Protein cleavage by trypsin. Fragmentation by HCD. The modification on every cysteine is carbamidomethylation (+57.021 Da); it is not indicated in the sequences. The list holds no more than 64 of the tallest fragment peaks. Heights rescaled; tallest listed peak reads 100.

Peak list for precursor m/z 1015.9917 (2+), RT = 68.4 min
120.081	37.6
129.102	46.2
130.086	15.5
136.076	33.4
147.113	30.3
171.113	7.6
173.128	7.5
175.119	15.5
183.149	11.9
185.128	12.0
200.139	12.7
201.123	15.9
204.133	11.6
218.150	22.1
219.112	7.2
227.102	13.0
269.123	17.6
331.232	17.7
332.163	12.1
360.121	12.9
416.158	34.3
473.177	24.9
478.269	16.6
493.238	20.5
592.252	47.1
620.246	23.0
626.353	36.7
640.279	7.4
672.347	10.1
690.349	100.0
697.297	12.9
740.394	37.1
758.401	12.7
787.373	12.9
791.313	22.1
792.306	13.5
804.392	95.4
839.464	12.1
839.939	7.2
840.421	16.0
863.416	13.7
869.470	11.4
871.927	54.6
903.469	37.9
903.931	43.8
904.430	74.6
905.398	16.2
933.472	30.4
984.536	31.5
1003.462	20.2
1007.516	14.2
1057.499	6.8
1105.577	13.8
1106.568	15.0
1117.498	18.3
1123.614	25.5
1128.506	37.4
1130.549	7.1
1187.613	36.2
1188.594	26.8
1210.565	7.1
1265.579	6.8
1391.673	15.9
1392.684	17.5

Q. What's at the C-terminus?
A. The residue is lysine (K).

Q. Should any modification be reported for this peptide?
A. Yes, this peptide carries cyclisation to pyroglutamate on the N-terminus, oxidation on M7 and oxidation on M17.

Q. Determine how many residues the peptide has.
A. A total of 20 residues.

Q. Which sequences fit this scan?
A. (-17.03)-QLPGGGM(+15.99)GFGNLVNPDM(+15.99)LAK
Probability correct: 99%

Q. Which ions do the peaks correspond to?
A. 120.081: imm. F | 129.102: y(1)-H2O | 130.086: y(1)-NH3 | 147.113: y(1) | 200.139: y(2)-H2O | 201.123: y(2)-NH3 | 218.150: y(2) | 269.123: internal PGGG | 331.232: y(3) | 332.163: internal M(+15.99)LA | 360.121: internal PDM(+15.99) | 416.158: internal PGGGM(+15.99) | 478.269: y(4) | 493.238: b(6) | 626.353: y(6)-CH4SO | 640.279: b(7) | 672.347: y(6)-H2O | 690.349: y(6) | 697.297: b(8) | 740.394: y(7)-CH4SO | 787.373: y(7)-NH3 | 804.392: y(7) | 839.464: y(8)-CH4SO | 871.927: y(18)-CH4SO++ | 903.469: y(8) | 903.931: y(18)++ | 904.430: y(18)++ iso1 | 1123.614: y(11)-CH4SO | 1128.506: b(12) | 1187.613: y(11) | 1210.565: b(13)-NH3 | 1391.673: y(13) | 1392.684: y(13) iso1